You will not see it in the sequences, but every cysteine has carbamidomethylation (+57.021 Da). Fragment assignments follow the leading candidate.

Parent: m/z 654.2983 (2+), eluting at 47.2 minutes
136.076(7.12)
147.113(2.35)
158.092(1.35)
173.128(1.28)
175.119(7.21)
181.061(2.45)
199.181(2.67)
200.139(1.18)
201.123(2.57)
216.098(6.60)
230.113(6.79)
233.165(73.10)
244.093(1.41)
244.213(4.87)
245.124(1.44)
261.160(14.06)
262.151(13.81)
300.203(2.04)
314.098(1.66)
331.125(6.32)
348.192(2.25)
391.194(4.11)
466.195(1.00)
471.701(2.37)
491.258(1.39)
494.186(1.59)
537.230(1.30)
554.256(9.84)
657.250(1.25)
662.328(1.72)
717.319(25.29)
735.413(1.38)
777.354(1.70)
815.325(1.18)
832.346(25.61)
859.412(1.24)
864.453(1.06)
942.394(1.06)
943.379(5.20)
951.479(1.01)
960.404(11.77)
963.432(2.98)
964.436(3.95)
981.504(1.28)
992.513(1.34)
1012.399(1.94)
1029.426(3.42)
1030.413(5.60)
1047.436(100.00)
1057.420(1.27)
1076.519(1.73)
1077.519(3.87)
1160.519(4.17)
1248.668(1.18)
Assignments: y1 = 175.119; y2 = 262.151; y3 = 391.194; y4 = 554.256; y5 = 717.319; y6 = 832.346; y7 = 960.404; y8 = 1047.436; y9 = 1160.519; b2 = 261.160; b3 = 348.192; y1-NH3 = 158.092; y2-NH3 = 245.124; y4-NH3 = 537.230; y6-NH3 = 815.325; y7-H2O = 942.394; y7-NH3 = 943.379; y7-H2O 2+ = 471.701; y8-NH3 = 1030.413; b8-NH3 = 1029.426; a2 = 233.165; internal IS-CO = 173.128; internal IS = 201.123; internal SQ = 216.098; internal QD = 244.093; internal SQD = 331.125; internal SQDY = 494.186; Imm-Y = 136.076
Putative peptide: FISQDYYESR, 0.99
Bonds covered: 9 of 9
From protein: Vacuolar proton pump subunit B (EHI_189850, A0A8U0WP39)
Species: Entamoeba histolytica
Measured neutral mass: 1306.582 Da
Order taken from the database: none

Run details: Taxon: Entamoeba histolytica HM-1:IMSS. Experimental condition: strain: HM-1:IMSS; material: trophozoites; genotype: HA-EhRacM overexpression; treatment: DSP crosslinking; medium: BIS medium; extract: anti-HA co-immunoprecipitation eluate. Protease: trypsin. The mass spectrometer used for acquisition was Orbitrap Fusion Lumos.